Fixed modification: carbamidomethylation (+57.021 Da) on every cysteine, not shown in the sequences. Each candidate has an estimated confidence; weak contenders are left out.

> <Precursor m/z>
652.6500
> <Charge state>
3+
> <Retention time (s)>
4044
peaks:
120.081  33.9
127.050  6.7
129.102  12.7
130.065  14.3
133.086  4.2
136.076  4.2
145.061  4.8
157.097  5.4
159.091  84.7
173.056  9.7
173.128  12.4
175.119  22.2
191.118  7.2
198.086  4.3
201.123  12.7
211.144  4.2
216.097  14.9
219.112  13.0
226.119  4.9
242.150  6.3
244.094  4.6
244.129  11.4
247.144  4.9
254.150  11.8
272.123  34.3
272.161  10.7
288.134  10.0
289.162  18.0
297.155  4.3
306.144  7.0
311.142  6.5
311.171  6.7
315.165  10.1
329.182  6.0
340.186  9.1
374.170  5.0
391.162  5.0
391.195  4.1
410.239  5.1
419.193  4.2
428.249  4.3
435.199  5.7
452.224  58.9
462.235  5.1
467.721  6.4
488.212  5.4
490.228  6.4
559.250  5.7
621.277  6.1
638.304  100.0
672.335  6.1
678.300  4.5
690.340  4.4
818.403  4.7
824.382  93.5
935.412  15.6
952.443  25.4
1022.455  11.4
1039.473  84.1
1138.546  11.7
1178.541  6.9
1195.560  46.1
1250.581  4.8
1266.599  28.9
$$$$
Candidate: GDVFASLAGVSQWWYNR (99%)
Calculated monoisotopic mass: 1954.9326 Da; Intensity explained: 91%; Cleavages seen: 14 of 16; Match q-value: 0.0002; Order not shown by the fragments: G1-D2, S6-L7
Fragment annotation: y4+ (638.30) | y5+ (824.38) | immonium W (159.09) | y7+ (1039.47) | y3+ (452.22) | y9+ (1195.56) | b3+ (272.12) | immonium F (120.08) | y10+ (1266.60) | y6+ (952.44) | y1+ (175.12) | y2+ (289.16) | y6-NH3+ (935.41) | internal SQ (216.10) | internal FA (219.11) | internal SL (201.12) | internal GV-CO (129.10) | internal SL-CO (173.13) | internal ASL-H2O (254.15) | y8+ (1138.55) | y7-NH3+ (1022.46) | a3+ (244.13) | internal ASL (272.16) | internal VSQ (315.17) | internal FAS-H2O (288.13) | b2+ (173.06) | internal FA-CO (191.12) | internal FAS (306.14) | y9-NH3+ (1178.54) | y4-NH3++ (311.14) | b5+ (490.23) | internal LAG (242.15) | b7-H2O+ (672.34) | y4-NH3+ (621.28) | internal SLAG (329.18) | b6-H2O+ (559.25) | y3-NH3+ (435.20) | internal GV (157.10) | a5+ (462.24) | internal VF (247.14) | a2+ (145.06) | b9+ (818.40) | b7+ (690.34) | internal VSQ-H2O (297.16) | internal SQ-H2O (198.09) | immonium Y (136.08) | b4+ (419.19) | a4+ (391.20)

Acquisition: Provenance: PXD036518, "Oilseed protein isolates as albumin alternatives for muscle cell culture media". Sample conditions: organism: Brassica napus; material: rapeseed protein isolate; extract: alkaline extraction, acid precipitation, soluble at pH 7.2, ultrafiltration 3 kDa. Protease: trypsin. Instrument: Orbitrap Exploris 480; fragmentation: HCD.